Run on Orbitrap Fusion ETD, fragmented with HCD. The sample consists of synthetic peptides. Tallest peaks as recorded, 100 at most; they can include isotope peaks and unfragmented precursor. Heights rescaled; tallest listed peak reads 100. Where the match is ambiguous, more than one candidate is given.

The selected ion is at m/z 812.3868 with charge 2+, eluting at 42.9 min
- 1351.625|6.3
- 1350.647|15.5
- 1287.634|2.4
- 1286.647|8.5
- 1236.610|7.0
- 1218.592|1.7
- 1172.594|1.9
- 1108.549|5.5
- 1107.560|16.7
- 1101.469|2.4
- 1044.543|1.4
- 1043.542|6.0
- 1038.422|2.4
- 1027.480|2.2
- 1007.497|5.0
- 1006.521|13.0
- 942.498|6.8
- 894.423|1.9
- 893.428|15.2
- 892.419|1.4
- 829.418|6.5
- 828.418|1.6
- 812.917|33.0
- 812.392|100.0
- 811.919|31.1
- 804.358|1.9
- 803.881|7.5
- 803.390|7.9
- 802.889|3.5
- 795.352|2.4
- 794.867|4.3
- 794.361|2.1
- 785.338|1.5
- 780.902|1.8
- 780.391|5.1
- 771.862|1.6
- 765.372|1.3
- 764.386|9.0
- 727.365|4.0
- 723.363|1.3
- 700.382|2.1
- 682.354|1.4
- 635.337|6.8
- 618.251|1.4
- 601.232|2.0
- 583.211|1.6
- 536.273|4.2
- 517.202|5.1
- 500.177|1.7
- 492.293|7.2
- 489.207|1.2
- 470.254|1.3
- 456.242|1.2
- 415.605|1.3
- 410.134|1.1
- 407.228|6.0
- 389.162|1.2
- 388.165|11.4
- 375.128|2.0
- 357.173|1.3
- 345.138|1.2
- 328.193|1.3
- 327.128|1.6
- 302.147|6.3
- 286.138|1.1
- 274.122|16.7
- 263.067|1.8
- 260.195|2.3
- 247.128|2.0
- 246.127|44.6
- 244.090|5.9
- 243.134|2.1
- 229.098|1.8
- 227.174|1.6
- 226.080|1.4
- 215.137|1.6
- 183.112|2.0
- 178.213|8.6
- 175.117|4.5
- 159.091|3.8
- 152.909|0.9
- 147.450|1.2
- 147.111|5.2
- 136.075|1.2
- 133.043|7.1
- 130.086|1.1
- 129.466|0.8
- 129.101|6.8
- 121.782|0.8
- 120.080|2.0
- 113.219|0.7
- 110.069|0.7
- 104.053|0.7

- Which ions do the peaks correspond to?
  104.053 Imm-M, 129.101 y1-H2O, 130.086 y1-NH3, 133.043 a1, 147.111 y1, 215.137 TL internal, 226.080 NE-H2O internal, 243.134 LE internal, 244.090 NE internal, 246.127 a2, 247.128 a2 iso1, 260.195 y2, 274.122 b2, 327.128 NET-H2O internal, 345.138 NET internal, 357.173 LNE internal, 388.165 b3, 407.228 y3, 489.207 a4, 500.177 b4-NH3, 517.202 b4, 536.273 y4, 601.232 b5-NH3, 618.251 b5, 635.337 y5, 700.382 y6-CH4SO, 723.363 y12-H2O++, 764.386 y6, 780.391 precursor-CH4SO++, 780.902 precursor-CH4SO++ iso1, 803.390 precursor-H2O++, 803.881 precursor-NH3++, 812.392 precursor++, 829.418 y7-CH4SO, 893.428 y7, 894.423 y7 iso1, 1006.521 y8, 1107.560 y9, 1108.549 y9 iso1, 1172.594 y10-CH4SO, 1218.592 y10-H2O, 1236.610 y10, 1286.647 y11-CH4SO, 1287.634 y11-CH4SO iso1, 1350.647 y11

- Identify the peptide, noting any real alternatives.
  C(cam)LNETLEEVEM(ox)LK
Posterior probability: 99%
Other possibilities: none

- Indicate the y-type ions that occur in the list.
  y1, y2, y3, y4, y5, y6, y7, y8, y9, y10 and y11.

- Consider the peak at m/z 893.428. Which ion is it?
  m/z 893.428 is assigned as y7, that is, the last 7 residues (EEVEMLK), charge 1+.

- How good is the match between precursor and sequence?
  The computed m/z is 812.3839; the error is therefore +3.6 ppm.

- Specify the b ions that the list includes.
  b2, b3, b4 and b5.